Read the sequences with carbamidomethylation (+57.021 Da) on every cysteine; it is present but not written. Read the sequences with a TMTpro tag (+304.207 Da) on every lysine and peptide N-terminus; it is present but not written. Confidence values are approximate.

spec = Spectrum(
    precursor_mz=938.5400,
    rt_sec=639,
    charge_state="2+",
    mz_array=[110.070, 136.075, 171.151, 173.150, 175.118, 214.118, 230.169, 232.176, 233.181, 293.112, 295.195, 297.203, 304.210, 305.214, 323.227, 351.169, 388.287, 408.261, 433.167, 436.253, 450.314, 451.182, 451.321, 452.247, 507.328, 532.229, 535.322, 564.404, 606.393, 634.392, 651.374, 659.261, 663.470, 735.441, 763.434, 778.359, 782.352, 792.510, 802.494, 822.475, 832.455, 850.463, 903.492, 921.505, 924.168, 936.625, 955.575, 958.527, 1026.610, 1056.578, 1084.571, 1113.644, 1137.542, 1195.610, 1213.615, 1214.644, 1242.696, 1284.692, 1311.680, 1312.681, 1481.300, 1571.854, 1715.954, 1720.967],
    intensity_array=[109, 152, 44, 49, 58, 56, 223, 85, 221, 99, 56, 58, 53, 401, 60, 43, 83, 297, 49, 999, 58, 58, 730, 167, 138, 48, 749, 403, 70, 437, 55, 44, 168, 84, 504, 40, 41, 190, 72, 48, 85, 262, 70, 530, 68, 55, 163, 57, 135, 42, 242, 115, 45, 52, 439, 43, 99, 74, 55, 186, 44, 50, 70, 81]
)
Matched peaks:
* 136.075 = Imm-Y
* 293.112 = internal YE
* 305.214 = tag ion
* 408.261 = a1
* 436.253 = b1
* 451.182 = internal ESAY
* 451.321 = y1
* 507.328 = a2
* 535.322 = b2
* 564.404 = y2
* 606.393 = a3
* 634.392 = b3
* 663.470 = y3
* 735.441 = a4
* 763.434 = b4
* 792.510 = y4
* 822.475 = a5
* 832.455 = b5-H2O
* 850.463 = b5
* 903.492 = b6-H2O
* 921.505 = b6
* 955.575 = y5
* 1026.610 = y6
* 1056.578 = a7
* 1084.571 = b7
* 1113.644 = y7
* 1195.610 = b8-H2O
* 1213.615 = b8
* 1242.696 = y8
* 1312.681 = b9
Top candidate: MVVESAYEVIK
Assignment confidence: 99%
Matched intensity: 77%
From protein: L-lactate dehydrogenase B chain (LDHB, P07195)
Protein's organism: Homo sapiens
Residues the ladder does not order: none

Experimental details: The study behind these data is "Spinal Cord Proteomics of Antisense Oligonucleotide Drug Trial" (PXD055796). The sample analysed here came from Homo sapiens. Conditions of this sample: run type: fraction series; material: spinal cord tissue; extract: high-pH reversed-phase peptide fraction; fraction: 87. The peptides come from proteins digested with trypsin. Instrument used: Orbitrap Astral. Fragmentation used: HCD.